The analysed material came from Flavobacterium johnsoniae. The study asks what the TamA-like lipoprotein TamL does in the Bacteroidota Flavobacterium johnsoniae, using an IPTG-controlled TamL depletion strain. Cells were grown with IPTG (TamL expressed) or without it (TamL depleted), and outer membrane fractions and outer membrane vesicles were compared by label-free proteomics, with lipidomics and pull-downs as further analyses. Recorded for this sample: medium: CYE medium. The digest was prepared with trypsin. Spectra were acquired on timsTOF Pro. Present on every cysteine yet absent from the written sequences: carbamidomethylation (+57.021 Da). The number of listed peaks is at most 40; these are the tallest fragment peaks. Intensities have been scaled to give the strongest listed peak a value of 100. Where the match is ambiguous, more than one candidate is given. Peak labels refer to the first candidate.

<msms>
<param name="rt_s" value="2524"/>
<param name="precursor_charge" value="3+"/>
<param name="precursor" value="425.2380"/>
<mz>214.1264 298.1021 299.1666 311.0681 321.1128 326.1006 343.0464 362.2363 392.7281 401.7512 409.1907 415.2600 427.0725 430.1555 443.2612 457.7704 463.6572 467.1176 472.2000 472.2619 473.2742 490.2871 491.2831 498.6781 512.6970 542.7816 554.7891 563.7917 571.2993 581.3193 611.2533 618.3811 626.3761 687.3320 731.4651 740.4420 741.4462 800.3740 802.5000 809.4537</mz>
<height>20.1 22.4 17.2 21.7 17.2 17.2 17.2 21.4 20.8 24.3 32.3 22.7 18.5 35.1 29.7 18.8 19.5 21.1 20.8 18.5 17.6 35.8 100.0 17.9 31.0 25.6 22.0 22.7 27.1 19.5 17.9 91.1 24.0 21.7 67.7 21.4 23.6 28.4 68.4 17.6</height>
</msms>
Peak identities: y7 2+ = 401.7512 | NDEA internal = 430.1555 | b4 = 472.2000 | y4 = 490.2871 | y5 = 618.3811 | y6 = 731.4651 | y7 = 802.5000
Sequence: LNDEAIKELTK (0.90)
Cleavages seen: 4 of 10
Taxon: Flavobacterium johnsoniae
Neutral mass: 1272.692 Da
Residues whose order the peaks leave open: L1-E4, E8-K11